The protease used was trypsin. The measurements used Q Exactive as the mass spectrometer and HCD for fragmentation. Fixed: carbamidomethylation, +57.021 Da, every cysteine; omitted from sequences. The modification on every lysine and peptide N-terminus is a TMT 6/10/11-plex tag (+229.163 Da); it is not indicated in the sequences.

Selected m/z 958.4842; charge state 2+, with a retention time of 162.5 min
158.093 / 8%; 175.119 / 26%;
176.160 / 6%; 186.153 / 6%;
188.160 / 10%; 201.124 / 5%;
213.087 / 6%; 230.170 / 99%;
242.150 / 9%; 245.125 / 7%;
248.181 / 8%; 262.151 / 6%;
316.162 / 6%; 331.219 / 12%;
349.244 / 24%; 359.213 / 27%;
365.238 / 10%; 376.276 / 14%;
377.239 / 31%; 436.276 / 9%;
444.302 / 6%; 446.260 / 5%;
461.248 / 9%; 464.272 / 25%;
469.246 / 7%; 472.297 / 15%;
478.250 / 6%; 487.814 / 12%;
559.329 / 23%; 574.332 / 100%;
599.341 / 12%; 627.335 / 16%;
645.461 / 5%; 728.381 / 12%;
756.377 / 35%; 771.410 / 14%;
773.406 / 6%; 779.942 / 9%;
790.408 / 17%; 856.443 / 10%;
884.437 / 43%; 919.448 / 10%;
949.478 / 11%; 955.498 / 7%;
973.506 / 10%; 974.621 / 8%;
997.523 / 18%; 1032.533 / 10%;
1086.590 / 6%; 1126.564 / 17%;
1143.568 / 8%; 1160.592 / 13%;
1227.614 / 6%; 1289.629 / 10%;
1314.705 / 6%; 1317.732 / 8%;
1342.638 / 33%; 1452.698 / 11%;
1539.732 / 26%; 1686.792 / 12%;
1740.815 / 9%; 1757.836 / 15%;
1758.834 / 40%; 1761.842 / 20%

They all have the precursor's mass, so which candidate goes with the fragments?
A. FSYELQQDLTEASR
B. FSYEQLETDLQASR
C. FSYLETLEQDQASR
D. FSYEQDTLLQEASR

(B)

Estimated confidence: confident
Assignments:
ion	m/z
y1	175.119
y2	262.151
y4	461.248
y5	574.332
y7	790.408
y8	919.448
y9	1032.533
y10	1160.592
y11	1289.629
y12	1452.698
y13	1539.732
b1	377.239
b2	464.272
b3	627.335
b4	756.377
b5	884.437
b6	997.523
b7	1126.564
b8	1227.614
b9	1342.638
y1-NH3	158.093
y2-NH3	245.125
y3-NH3	316.162
y10-NH3	1143.568
b2-H2O	446.260
a1	349.244
a2	436.276
a3	599.341
a4	728.381
a5	856.443
prec-H2O²⁺	949.478
internal QL	242.150
whole tag	230.170